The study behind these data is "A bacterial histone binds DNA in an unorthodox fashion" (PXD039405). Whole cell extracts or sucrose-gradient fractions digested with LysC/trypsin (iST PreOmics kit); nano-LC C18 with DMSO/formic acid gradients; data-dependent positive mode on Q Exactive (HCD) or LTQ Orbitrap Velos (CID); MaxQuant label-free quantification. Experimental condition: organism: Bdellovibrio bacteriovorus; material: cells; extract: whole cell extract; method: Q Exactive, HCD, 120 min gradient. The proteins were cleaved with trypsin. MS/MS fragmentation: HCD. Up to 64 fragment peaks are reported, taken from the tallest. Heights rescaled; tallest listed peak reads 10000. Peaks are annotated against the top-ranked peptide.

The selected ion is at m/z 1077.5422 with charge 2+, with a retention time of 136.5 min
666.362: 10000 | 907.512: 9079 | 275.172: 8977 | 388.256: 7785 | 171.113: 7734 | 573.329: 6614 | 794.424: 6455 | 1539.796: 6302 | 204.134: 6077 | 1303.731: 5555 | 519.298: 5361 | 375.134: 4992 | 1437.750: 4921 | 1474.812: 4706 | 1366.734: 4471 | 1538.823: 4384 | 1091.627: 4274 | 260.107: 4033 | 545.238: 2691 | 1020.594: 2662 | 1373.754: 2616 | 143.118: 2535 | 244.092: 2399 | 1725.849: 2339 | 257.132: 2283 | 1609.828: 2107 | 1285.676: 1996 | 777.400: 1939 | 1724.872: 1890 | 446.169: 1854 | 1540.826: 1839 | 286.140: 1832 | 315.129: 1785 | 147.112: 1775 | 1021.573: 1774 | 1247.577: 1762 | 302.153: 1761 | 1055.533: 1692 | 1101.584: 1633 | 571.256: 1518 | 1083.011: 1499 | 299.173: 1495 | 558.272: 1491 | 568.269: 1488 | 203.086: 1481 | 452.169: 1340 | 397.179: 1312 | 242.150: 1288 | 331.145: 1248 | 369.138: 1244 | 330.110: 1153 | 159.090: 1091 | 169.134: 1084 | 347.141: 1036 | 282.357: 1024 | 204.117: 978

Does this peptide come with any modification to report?
Yes, the peptide has oxidation on M10.

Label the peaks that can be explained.
147.112 = y1+ +K, 204.134 = y2+ +G, 275.172 = y3+ +A, 388.256 = y4+ +L, 519.298 = y5+ +M, 666.362 = y6+ +F, 794.424 = y7+ +Q, 907.512 = y8+ +L, 1020.594 = y9+ +L, 1091.627 = y10+ +A, 1366.734 = y12+ +QM(ox), 1437.750 = y13+ +A, 1538.823 = y14+ +T, 1609.828 = y15+ +A, 1724.872 = y16+ +D, 171.113 = b2+ +VA, 302.153 = b3+ +M, 545.238 = b5+ +QD, 1247.577 = b12+, 777.400 = y7-NH3+, 1373.754 = y13-CH4SO+, 1474.812 = y14-CH4SO+, 143.118 = a2+, 203.086 = int AM, 242.150 = int LQ, 244.092 = int QD, 260.107 = int MQ, 315.129 = int QDA, 331.145 = int AMQ, 347.141 = int AQM(ox), 375.134 = int MQD, 446.169 = int AMQD

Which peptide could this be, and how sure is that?
VAMQDATAQM(ox)ALLQFMLAGK [confident]

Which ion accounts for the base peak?
m/z 666.362: y6+, the last 6 residues (FMLAGK), charge 1+.

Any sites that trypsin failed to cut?
No.

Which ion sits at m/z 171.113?
The peak at m/z 171.113 is assigned to b2+, which represents the first 2 residues (VA), charge 1+.

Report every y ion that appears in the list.
y1, y2, y3, y4, y5, y6, y7, y8, y9, y10, y12, y13, y14, y15 and y16.